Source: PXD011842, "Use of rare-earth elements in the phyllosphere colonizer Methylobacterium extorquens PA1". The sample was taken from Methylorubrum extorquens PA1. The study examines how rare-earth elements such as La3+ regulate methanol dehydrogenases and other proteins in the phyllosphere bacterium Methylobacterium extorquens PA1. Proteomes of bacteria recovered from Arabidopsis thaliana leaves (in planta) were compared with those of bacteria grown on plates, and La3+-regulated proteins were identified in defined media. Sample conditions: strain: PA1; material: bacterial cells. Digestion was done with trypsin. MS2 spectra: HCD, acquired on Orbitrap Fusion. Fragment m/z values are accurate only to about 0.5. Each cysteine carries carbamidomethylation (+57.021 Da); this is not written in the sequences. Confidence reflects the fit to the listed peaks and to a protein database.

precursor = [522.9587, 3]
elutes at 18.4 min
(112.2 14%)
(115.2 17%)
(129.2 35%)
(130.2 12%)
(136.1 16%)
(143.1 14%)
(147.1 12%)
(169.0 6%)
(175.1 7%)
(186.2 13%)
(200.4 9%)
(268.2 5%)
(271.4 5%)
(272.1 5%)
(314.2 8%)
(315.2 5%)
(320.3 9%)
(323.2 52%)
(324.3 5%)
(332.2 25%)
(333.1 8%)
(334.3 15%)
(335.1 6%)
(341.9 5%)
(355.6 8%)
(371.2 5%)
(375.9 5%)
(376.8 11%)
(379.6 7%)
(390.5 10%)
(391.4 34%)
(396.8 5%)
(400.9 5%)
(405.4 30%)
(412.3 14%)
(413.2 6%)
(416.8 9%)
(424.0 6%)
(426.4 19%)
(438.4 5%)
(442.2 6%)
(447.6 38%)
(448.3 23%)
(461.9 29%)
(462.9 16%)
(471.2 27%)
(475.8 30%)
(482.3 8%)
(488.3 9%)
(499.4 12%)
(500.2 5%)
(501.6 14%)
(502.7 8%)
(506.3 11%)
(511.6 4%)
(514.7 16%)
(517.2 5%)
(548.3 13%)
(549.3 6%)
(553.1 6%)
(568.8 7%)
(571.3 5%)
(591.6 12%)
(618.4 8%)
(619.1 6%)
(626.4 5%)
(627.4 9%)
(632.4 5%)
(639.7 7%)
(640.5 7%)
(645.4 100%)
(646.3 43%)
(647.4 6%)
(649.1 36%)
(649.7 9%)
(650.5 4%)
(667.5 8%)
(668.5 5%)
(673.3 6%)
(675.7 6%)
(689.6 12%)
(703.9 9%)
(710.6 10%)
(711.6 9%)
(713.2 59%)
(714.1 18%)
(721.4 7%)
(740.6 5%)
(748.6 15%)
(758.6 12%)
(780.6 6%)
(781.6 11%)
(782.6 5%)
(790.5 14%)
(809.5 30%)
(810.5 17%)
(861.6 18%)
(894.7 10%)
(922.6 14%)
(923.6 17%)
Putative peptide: AAKDRPAVLPTDGGAK
Probability correct: 0.99
Other contenders: none found
PTMs: none
Formula: C67H115N21O22
Theoretical neutral mass: 1565.8526 Da
Precursor error: +1.1 ppm
Bond coverage: 12 of 15
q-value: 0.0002
Neutral mass: 1565.854 Da
Assigned peaks: {"y1": 147.1, "y4": 332.2, "y5": 447.6, "y6": 548.3, "y7": 645.4, "y7^2+": 323.2, "y8": 758.6, "y12^2+": 591.6, "y13^2+": 649.1, "y14^2+": 713.2, "y14^3+": 475.8, "y15^2+": 748.6, "b2": 143.1, "b6^2+": 320.3, "b7": 710.6, "b8": 809.5, "b8^2+": 405.4, "b9": 922.6, "b9^2+": 461.9, "b12^2+": 618.4, "y1-H2O": 129.2, "y7-H2O": 627.4, "a2": 115.2, "y6 iso1": 549.3, "y7 iso1": 646.3, "b8 iso1": 810.5}